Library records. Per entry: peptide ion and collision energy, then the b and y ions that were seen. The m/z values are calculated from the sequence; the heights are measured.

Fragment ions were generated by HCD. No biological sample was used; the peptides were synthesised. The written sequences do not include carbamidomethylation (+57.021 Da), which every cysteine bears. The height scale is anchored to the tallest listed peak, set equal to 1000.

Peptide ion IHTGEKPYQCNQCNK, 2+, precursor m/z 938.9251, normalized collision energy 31
251.150   821 [b2] / 261.156   117 [y2] / 352.198   333 [b3] / 409.219   35 [b4] /
421.186   189 [y3] / 538.262   271 [b5] / 549.245   70 [y4] / 663.288   66 [y5] /
666.357   309 [b6] / 670.298   61 [y10²⁺] / 728.836   38 [b12²⁺] / 763.330   31 [y12²⁺] /
808.851   49 [b13²⁺] / 813.854   515 [y13²⁺] / 823.319   142 [y6] / 865.872   109 [b14²⁺] /
882.383   438 [y14²⁺] / 926.473   52 [b8] / 951.377   90 [y7] / 1054.532   73 [b9] /
1114.440   64 [y8] / 1211.493   1000 [y9] / 1328.605   43 [b11] / 1339.588   199 [y10] /
1456.664   101 [b12] / 1468.631   41 [y11] / 1525.652   191 [y12] / 1616.694   43 [b13] /
1626.700   308 [y13]

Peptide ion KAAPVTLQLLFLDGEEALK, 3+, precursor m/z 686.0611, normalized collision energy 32
147.113   125 [y1] / 200.139   21 [b2] / 260.197   114 [y2] / 271.176   141 [b3] /
284.676   16 [b6²⁺] / 331.234   141 [y3] / 341.218   146 [b7²⁺] / 368.229   14 [b4] /
405.248   197 [b8²⁺] / 437.729   12 [y8²⁺] / 460.277   146 [y4] / 461.790   323 [b9²⁺] /
467.298   136 [b5] / 511.264   49 [y9²⁺] / 518.332   68 [b10²⁺] / 568.345   317 [b6] /
589.319   57 [y5] / 591.866   39 [b11²⁺] / 646.341   574 [y6] / 681.429   261 [b7] /
761.368   987 [y7] / 809.488   761 [b8] / 874.452   789 [y8] / 922.572   786 [b9] /
1021.520   1000 [y9] / 1035.656   382 [b10] / 1134.604   305 [y10] / 1182.724   107 [b11] /
1247.688   84 [y11]

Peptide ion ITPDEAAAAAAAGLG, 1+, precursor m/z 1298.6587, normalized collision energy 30
556.261   101 [b5] / 627.298   233 [b6] / 698.336   426 [b7] / 769.373   711 [b8] /
840.410   1000 [b9] / 911.447   877 [b10] / 982.484   453 [b11] / 1053.521   228 [b12] /
1110.543   149 [b13]

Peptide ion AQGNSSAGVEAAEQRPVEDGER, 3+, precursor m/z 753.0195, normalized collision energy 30
175.119   91 [y1] / 200.103   280 [b2] / 257.124   103 [b3] / 361.183   279 [y3] /
543.270   85 [y9²⁺] / 643.310   67 [y11²⁺] / 678.829   151 [y12²⁺] / 743.350   276 [y13²⁺] /
792.884   84 [y14²⁺] / 801.374   72 [y7] / 821.395   623 [y15²⁺] / 856.914   483 [y16²⁺] /
900.430   512 [y17²⁺] / 901.401   115 [b10] / 943.946   398 [y18²⁺] / 1000.967   228 [y19²⁺] /
1029.478   1000 [y20²⁺]

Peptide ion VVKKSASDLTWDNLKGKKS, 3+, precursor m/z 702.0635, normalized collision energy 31
106.050   1000 [y1] / 199.144   361 [b2] / 228.171   135 [b4²⁺] / 234.145   419 [y2] /
387.745   129 [y7²⁺] / 408.235   68 [b8²⁺] / 419.261   339 [y4] / 455.334   86 [b4] /
515.301   151 [b10²⁺] / 538.298   280 [y9²⁺] / 542.366   81 [b5] / 547.356   240 [y5] /
588.822   191 [y10²⁺] / 645.364   340 [y11²⁺] / 660.440   92 [y6] / 665.854   88 [b12²⁺] /
702.878   748 [y12²⁺] / 746.394   101 [y13²⁺] / 774.483   206 [y7] / 781.912   123 [y14²⁺] /
815.462   141 [b8] / 825.428   691 [y15²⁺] / 889.476   777 [y16²⁺] / 936.023   211 [b17²⁺] /
953.523   366 [y17²⁺] / 1029.594   191 [b10] / 1075.589   348 [y9] / 1176.637   171 [y10]

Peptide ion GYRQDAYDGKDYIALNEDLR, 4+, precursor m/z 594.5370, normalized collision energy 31
175.119   139 [y1] / 288.203   693 [y2] / 323.661   37 [y5²⁺] / 346.162   44 [b6²⁺] /
377.193   55 [b3] / 380.203   33 [y6²⁺] / 403.230   204 [y3] / 427.693   14 [b7²⁺] /
505.252   32 [b4] / 532.273   268 [y4] / 577.765   30 [b10²⁺] / 620.279   181 [b5] /
635.278   288 [b11²⁺] / 646.315   1000 [y5] / 691.316   296 [b6] / 716.810   562 [b12²⁺] /
759.400   348 [y6] / 773.352   225 [b13²⁺] / 808.871   238 [b14²⁺] / 830.437   223 [y7] /
842.912   38 [y14²⁺] / 854.379   211 [b7] / 865.413   39 [b15²⁺] / 943.521   18 [y8] /
969.406   186 [b8] / 1026.427   84 [b9] / 1044.469   73 [b18²⁺] / 1154.522   52 [b10] /
1221.611   16 [y10] / 1269.549   36 [b11]

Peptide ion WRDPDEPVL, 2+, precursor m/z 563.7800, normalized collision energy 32
132.102   85 [y1] / 231.170   23 [y2] / 278.137   5 [b4²⁺] / 328.223   117 [y3] /
335.651   37 [b5²⁺] / 343.188   35 [b2] / 400.172   78 [b6²⁺] / 448.698   354 [b7²⁺] /
458.215   73 [b3] / 498.233   21 [b8²⁺] / 555.267   21 [b4] / 572.293   18 [y5] /
670.294   336 [b5] / 799.337   1000 [b6] / 896.390   22 [b7] / 940.473   6 [y8] /
995.458   146 [b8]